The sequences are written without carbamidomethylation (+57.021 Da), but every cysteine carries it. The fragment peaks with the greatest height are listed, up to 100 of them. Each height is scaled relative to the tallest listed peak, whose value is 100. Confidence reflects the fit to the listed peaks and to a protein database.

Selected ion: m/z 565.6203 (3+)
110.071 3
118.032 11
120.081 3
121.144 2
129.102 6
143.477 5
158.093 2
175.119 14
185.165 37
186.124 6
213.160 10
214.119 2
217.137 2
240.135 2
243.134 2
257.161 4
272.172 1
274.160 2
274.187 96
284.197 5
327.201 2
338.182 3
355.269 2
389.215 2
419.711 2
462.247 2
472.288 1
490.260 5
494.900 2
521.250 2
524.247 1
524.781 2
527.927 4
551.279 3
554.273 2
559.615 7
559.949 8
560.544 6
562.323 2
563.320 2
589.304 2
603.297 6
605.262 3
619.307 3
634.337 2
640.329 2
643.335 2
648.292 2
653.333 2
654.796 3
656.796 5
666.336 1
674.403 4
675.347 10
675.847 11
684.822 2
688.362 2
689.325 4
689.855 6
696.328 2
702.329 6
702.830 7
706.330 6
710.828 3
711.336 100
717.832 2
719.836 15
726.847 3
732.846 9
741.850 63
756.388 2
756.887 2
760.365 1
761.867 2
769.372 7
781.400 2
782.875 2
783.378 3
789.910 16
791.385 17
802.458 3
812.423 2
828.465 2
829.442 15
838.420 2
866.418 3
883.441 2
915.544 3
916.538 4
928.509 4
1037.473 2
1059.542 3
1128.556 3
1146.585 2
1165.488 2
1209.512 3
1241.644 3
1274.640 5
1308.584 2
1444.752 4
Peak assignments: none
Candidates, best first: unidentified

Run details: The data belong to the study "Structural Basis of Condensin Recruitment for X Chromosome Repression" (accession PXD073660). The sample is from Caenorhabditis elegans. The sample was digested using trypsin. Instrument = Orbitrap Ascend.